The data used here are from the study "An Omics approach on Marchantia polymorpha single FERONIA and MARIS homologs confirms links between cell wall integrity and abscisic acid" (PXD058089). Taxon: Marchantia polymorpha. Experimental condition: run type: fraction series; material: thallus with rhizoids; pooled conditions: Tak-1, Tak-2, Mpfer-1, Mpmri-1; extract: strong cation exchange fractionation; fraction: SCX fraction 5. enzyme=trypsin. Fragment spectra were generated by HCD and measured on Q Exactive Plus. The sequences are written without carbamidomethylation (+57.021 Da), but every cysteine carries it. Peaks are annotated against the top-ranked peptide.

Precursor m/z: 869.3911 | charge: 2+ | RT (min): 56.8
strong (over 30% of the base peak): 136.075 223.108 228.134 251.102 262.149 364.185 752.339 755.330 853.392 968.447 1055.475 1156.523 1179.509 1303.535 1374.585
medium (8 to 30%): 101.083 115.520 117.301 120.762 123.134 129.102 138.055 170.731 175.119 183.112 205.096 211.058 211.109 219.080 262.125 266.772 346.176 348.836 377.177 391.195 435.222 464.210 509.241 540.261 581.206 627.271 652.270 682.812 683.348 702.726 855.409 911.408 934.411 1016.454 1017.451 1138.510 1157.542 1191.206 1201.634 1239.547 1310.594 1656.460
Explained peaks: 175.12 is y(1) +R | 262.15 is y(2) +S | 377.18 is y(3) +D | 464.21 is y(4) +S | 627.27 is y(5) +Y | 755.33 is y(7) +GA | 911.41 is y(9) +GV | 968.45 is y(10) +G | 1055.48 is y(11) +S | 1156.52 is y(12) +T | 1303.54 is y(13) +M(+15.99) | 1374.59 is y(14) +A | 251.10 is b(2) +SY | 364.19 is b(3) +L | 435.22 is b(4) +A | 1138.51 is y(12)-H2O | 1310.59 is y(14)-CH4SO | 346.18 is b(3)-H2O | 752.34 is b(7)-H2O | 223.11 is a(2) | 219.08 is int. AM(+15.99) | 228.13 is int. VGA | 391.20 is int. VGAY | 136.08 is imm. Y
Peptide call: SYLAM(+15.99)TSGGVGAYSDSR
Estimated confidence: confident
Other candidates: nothing close
Calculated mass: 1736.7676 Da; Taxon: Marchantia polymorpha; Order not shown by the fragments: S1-Y2, G9-V10, G11-A12